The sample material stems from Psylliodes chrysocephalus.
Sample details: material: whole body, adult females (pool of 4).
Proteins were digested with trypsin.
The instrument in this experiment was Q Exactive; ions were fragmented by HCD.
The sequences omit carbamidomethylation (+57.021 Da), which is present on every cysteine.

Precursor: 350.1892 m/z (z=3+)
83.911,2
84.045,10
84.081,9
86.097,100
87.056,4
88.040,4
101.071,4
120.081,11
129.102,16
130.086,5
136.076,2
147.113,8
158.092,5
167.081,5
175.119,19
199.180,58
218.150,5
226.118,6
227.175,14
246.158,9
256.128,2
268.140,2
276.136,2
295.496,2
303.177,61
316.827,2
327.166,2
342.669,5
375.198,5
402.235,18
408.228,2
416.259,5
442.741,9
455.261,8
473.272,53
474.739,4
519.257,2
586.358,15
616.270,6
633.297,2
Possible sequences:
#1 DKFQNIGAR	98%
Calculated mass: 1047.5461 Da | Precursor error: -0.4 ppm | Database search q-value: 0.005 | Protein match: Heat shock protein 60 (PSYICH_LOCUS5793, A0A9P0CME0) | Observed mass: 1047.546 Da | Order not fixed by the main ion series: D1-Q4
Fragment matches: y1 (175.119) | y2 (246.158) | y3 (303.177) | y4 (416.259) | b4 (519.257) | b5 (633.297) | y1-NH3 (158.092) | b2-H2O (226.118) | b5-NH3 (616.270) | a1 (88.040) | FQ internal (276.136) | imm(Q-NH3) (84.045) | imm(K-NH3) (84.081) | imm(L/I) (86.097) | imm(N) (87.056) | imm(Q) (101.071) | imm(F) (120.081)